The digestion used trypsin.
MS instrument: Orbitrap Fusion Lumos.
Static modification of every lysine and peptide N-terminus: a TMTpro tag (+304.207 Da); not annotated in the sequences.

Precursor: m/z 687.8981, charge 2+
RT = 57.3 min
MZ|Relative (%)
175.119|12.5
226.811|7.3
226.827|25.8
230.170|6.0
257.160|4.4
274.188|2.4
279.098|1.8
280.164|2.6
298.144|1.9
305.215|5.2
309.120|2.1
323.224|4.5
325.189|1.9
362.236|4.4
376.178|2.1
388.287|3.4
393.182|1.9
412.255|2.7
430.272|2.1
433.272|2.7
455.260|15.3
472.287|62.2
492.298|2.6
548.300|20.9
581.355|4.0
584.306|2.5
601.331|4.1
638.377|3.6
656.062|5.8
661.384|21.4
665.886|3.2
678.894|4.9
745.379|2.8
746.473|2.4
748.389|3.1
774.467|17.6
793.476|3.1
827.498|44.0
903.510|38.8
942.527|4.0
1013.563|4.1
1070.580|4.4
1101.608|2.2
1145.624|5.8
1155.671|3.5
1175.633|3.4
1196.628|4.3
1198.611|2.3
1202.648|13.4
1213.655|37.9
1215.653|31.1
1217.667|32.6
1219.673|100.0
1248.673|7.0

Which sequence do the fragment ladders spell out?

For precursor m/z 687.8981 and charge 2+: neutral mass 1373.782 Da.

y ladder as read from the C-terminus, with water plus a proton (19.018) as the base:
y1 175.119: +156.101 = R
y2 274.188: +99.069 = V
y4 472.287: +198.099 = a gap consistent with P + T
y5 601.331: +129.044 = E
y7 827.498: +226.167 = a gap consistent with L/I + L/I
y8 942.527: +115.029 = D
y9 1013.563: +71.036 = A
From the end of the y ladder to the whole peptide (MH+): 361.23 = G with the terminal +304.21

b ions in order from the N-terminus, measured from a proton (1.007):
b1 362.236: +361.229 = G with the terminal +304.21
b2 433.272: +71.036 = A
b3 548.300: +115.028 = D
b4 661.384: +113.084 = L/I
b5 774.467: +113.083 = L/I
b6 903.510: +129.043 = E
b8 1101.608: +198.098 = a gap consistent with P + T
End of the b ladder to MH+ - H2O: 255.17 = a gap consistent with R + V

Combined: GADLLE<198.098>VR. These steps give only the mass of each gap. Leu and Ile weigh the same, so both are written L.

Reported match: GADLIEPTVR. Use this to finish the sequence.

198.098 = PT (calculated 198.100)
Its calculated mass is 1373.784 Da, and the precursor gives 1373.782.

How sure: 0.99
Assigned peaks: 175.12 (y1); 274.19 (y2); 472.29 (y4); 601.33 (y5); 827.50 (y7); 942.53 (y8); 1013.56 (y9); 362.24 (b1); 433.27 (b2); 548.30 (b3); 661.38 (b4); 774.47 (b5); 903.51 (b6); 1101.61 (b8); 257.16 (y2-NH3); 455.26 (y4-NH3); 584.31 (y5-NH3); 746.47 (a5); 678.89 (precursor-H2O^2); 305.22 (tag ion)